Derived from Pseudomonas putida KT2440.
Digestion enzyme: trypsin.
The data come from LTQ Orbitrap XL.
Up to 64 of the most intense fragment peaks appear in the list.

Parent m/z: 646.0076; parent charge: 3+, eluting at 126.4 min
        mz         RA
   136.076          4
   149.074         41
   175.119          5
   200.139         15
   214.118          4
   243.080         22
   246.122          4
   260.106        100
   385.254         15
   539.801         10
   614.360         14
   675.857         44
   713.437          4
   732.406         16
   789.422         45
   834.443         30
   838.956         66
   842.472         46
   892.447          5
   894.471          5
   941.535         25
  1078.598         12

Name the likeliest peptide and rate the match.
{"MQVNISGQHVEVTQPLR": "confident"}

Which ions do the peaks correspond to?
y(1) at 175.119, y(3) at 385.254, y(5) at 614.360, y(6) at 713.437, y(7) at 842.472, y(8) at 941.535, y(9) at 1078.598, y(9)^2 at 539.801, y(12)^2 at 675.857, y(13)^2 at 732.406, y(14)^2 at 789.422, y(15)^2 at 838.956, b(2) at 260.106, y(16)-NH3^2 at 894.471, b(2)-NH3 at 243.080, int VN at 214.118

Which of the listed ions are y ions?
y1, y3, y5, y6, y7, y8, y9, y12, y13, y14 and y15.